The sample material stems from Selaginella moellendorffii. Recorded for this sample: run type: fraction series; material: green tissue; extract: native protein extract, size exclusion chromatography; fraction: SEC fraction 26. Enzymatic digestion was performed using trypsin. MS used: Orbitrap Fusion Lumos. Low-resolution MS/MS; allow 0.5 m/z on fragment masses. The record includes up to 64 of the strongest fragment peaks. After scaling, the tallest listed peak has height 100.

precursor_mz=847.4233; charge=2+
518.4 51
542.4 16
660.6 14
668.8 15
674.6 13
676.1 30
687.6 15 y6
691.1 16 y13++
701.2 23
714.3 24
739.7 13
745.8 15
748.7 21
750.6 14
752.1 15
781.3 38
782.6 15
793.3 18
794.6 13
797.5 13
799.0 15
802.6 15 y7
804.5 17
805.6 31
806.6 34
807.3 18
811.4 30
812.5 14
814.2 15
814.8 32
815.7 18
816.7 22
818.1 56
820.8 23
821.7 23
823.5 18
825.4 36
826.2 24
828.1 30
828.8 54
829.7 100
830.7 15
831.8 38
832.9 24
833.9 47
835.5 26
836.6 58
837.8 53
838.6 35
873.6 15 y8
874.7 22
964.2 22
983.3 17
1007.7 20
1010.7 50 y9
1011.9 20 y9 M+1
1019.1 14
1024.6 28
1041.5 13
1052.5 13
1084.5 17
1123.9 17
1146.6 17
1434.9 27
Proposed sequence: TPDVSAIHADQSPDLK
Conf.: 0.90
PTMs: none
Molecular formula: C72H116N20O27
Share of listed intensity explained: 8%
Backbone bonds with an ion: 5 of 15
Measured neutral mass: 1692.832 Da
Order not shown by the fragments: T1-D3, V4-I7, Q11-K16